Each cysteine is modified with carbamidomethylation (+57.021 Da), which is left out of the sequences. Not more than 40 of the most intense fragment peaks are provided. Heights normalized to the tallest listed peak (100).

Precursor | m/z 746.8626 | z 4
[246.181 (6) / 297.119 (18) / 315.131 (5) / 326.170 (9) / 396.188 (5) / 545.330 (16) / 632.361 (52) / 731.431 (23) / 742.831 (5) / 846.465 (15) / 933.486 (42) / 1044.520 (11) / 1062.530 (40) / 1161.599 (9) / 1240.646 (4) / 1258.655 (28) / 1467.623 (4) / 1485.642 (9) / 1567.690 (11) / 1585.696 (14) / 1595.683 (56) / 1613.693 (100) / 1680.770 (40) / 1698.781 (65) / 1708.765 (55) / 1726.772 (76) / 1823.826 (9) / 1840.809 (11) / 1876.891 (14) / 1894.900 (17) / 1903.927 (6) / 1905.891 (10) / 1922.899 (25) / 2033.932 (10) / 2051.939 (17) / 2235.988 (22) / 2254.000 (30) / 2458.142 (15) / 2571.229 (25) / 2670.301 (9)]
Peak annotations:
y2	246.181
y5	545.330
y6	632.361
y7	731.431
y8	846.465
y9	933.486
y10	1062.530
y11	1161.599
y12	1258.655
y22	2458.142
y23	2571.229
y24	2670.301
b3	315.131
b13	1485.642
b14	1613.693
b15	1726.772
b16	1823.826
b17	1922.899
b18	2051.939
b20	2254.000
y10-H2O	1044.520
y12-H2O	1240.646
b3-H2O	297.119
b4-H2O	396.188
b13-H2O	1467.623
b14-H2O	1595.683
b15-H2O	1708.765
b17-NH3	1905.891
b18-H2O	2033.932
b20-H2O	2235.988
a14	1585.696
a15	1698.781
a17	1894.900
int PVE	326.170
Proposed peptide: EGQVLCYIEQLGGQIPVESDVSGEIVK plus a potassium ion in place of a proton (+37.956 Da), site not determined
Est. probability: 90%
Neutral mass: 2983.421 Da

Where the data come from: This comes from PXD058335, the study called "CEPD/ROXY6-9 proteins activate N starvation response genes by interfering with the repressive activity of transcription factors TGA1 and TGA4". The specimen is from Arabidopsis thaliana. Proximity labeling (TurboID) was used to identify proteins near the glutaredoxin-like protein ROXY9/CEPD in Arabidopsis roots, to understand how CEPDs activate nitrogen starvation response genes through TGA1/TGA4 transcription factors. Roots from UBQ10:HA2-TurboID-ROXY9 lines (cepd quadruple mutant background) and a UBQ10:HA2-TurboID control line, grown under full-nutrition or full-to-low nitrogen transfer regimes, were biotin-labeled in 4 independent experiments. Roots labeled with 150 µM biotin for 1 h; streptavidin bead enrichment of biotinylated proteins, SDS-PAGE in-gel trypsin digest, C18 StageTip cleanup; nanoLC-MS/MS on Q Exactive HF, DDA top10 HCD. Recorded for this sample: strain: Col-0; material: root; treatment: biotin 150 µM, 1 h; extract: streptavidin pull-down of biotinylated proteins. Proteolysis was carried out with trypsin. The measurements were made on Q Exactive HF. Peaks come from MaxQuant's processed lists, in which most multiply charged fragments are given as 1+.